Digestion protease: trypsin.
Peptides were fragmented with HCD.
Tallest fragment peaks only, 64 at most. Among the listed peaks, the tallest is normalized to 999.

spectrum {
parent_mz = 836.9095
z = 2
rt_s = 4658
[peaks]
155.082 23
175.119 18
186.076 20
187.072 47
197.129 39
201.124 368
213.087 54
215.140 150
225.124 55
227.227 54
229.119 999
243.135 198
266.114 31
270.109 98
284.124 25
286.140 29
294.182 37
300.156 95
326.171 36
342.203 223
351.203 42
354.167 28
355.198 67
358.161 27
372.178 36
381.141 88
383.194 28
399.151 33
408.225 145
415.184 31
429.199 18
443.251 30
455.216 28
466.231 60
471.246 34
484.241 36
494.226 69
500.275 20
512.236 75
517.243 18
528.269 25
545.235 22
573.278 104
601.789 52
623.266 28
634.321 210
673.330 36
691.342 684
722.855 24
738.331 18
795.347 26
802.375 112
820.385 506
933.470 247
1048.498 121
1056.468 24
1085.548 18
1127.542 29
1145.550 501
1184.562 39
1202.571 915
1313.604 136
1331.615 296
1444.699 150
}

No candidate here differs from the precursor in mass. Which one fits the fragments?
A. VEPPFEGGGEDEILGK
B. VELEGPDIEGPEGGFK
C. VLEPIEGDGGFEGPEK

Answer: B
b and y ion matches: 4 for A, 19 for B and 3 for C.

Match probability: 99%
Annotated peaks: 155.082 internal-GP; 187.072 internal-EG; 201.124 a2; 213.087 internal-PD; 215.140 internal-EL-28; 225.124 internal-EL-18; 229.119 b2; 243.135 internal-EL; 266.114 internal-EGP-18; 270.109 internal-GPD; 284.124 internal-EGP; 294.182 y2; 300.156 internal-LEG; 326.171 internal-PDI; 342.203 b3; 351.203 y3; 354.167 internal-ELE-18; 358.161 internal-DIE; 372.178 internal-ELE; 383.194 internal-GPDI; 399.151 internal-EGPD; 408.225 y4; 415.184 internal-DIEG; 429.199 internal-ELEG; 443.251 a4; 455.216 internal-PDIE; 471.246 b4; 500.275 a5; 512.236 internal-PDIEG; 528.269 b5; 573.278 y11^2+; 601.789 y12^2+; 634.321 y6; 673.330 y7-18; 691.342 y7; 722.855 y14^2+; 802.375 y8-18; 820.385 y8; 933.470 y9; 1048.498 y10; 1127.542 y11-18; 1145.550 y11; 1184.562 y12-18; 1202.571 y12; 1313.604 y13-18; 1331.615 y13; 1444.699 y14